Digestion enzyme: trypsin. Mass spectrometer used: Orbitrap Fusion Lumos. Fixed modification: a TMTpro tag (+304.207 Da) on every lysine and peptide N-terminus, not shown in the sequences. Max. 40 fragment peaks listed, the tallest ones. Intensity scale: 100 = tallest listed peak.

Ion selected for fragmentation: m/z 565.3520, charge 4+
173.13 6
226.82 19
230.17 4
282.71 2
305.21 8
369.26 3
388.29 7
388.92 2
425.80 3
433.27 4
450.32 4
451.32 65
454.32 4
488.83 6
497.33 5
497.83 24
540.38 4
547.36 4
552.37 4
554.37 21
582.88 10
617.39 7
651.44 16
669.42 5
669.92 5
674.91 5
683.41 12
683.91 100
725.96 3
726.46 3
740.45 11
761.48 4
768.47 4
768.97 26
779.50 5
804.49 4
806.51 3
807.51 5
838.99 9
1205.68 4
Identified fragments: 451.32 [y(1)], 282.71 [y(2)^2+], 651.44 [y(3)], 779.50 [y(5)], 369.26 [b(1)^2+], 425.80 [b(2)^2+], 454.32 [b(3)^2+], 497.83 [b(4)^2+], 554.37 [b(5)^2+], 582.88 [b(6)^2+], 683.91 [b(8)^2+], 740.45 [b(9)^2+], 768.97 [b(10)^2+], 804.49 [b(11)^2+], 761.48 [y(5)-H2O], 488.83 [b(4)-H2O^2+], 617.39 [b(7)-H2O^2+], 674.91 [b(8)-H2O^2+], 838.99 [b(12)-H2O^2+], 305.21 [cleaved tag]
Candidates:
1. KLGSIGSDLGASIK (prob. 0.99)
Mods: only the fixed ones; Molecular formula: C82[13C]21H179N19[15N]6O29; Error: -1.7 ppm; Intensity explained: 76%; Bond coverage: 12 of 13; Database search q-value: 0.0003; Measured neutral mass: 2257.379 Da; Residues the ladder does not order: S7-D8